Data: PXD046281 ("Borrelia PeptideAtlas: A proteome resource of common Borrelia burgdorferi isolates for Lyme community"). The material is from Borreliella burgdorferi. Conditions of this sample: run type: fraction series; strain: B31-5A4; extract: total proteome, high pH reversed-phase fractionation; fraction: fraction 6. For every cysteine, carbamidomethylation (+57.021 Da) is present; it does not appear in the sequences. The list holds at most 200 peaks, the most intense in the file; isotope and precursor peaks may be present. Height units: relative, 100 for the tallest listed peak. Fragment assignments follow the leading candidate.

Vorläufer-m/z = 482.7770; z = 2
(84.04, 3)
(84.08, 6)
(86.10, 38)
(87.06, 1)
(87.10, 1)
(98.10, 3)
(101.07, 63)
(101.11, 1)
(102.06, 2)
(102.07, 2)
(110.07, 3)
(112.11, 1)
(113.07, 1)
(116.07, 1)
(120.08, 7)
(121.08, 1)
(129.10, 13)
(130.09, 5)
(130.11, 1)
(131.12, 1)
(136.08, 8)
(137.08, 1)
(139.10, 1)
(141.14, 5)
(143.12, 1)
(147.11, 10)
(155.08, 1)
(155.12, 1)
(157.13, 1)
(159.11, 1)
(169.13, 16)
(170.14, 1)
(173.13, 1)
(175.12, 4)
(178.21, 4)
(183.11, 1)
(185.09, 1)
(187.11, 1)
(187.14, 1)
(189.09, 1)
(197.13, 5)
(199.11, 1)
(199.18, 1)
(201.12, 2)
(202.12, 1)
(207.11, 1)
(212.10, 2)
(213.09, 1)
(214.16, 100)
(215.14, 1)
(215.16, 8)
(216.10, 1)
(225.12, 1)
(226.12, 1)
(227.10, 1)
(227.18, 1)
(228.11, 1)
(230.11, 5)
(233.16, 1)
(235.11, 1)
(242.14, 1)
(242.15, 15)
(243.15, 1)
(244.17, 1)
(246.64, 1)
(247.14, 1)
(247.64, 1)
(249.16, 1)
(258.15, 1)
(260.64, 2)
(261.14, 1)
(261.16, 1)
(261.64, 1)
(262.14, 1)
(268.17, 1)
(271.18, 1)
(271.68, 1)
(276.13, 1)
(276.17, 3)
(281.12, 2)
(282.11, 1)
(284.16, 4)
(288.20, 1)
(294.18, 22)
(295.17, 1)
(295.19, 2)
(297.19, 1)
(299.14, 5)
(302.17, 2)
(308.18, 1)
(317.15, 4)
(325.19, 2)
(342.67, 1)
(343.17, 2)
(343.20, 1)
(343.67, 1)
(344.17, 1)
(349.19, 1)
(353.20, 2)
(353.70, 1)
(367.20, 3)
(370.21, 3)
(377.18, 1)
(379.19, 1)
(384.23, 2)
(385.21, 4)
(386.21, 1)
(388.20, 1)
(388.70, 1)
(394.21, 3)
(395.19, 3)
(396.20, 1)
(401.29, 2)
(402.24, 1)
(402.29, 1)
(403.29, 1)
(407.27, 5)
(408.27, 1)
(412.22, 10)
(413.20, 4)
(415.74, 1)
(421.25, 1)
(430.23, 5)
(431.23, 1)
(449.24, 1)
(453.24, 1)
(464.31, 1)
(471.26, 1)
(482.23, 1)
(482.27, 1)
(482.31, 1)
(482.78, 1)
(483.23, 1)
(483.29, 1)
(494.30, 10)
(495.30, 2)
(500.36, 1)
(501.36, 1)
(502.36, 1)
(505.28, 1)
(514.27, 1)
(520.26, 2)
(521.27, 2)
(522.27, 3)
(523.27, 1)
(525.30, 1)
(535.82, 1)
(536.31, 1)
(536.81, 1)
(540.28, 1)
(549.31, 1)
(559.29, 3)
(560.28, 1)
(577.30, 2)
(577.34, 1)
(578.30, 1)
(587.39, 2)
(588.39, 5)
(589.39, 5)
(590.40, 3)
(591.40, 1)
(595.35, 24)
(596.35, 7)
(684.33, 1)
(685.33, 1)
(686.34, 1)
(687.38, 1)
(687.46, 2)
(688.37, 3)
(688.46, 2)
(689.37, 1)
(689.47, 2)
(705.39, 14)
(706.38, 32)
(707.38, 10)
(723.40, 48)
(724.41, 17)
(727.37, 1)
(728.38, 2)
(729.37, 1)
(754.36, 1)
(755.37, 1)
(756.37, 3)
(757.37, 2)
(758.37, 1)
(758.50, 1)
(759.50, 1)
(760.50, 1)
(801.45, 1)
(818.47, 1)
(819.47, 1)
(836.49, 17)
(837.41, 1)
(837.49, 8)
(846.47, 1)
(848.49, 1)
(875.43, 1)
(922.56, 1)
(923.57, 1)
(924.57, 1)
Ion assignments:
- y(1) +K, 147.11
- y(2) +F, 294.18
- y(3) +L, 407.27
- y(4) +S, 494.30
- y(5) +T, 595.35
- y(1)-H2O, 129.10
- y(1)-NH3, 130.09
- y(2)-H2O, 276.17
- a(2), 227.18
- K-NH3 immonium, 84.08
- L/I immonium, 86.10
- N immonium, 87.06
- K immonium, 101.11
- F immonium, 120.08
- L/I immonium isotope, 87.10
- F immonium isotope, 121.08
- y(1)-H2O isotope, 130.11
- y(2) isotope, 295.19
- y(3) isotope, 408.27
- y(4) isotope, 495.30
- y(5) isotope, 596.35
Candidates, best first:
1. [Acetyl]-IVNTSLFK as its M+1 isotope | about even
2. [Acetyl]-IVN[Deamidated]TSLFK | less likely
The extra dalton could be deamidation or an isotope peak.
Precursor neutral mass: 963.539 Da (M+1 peak)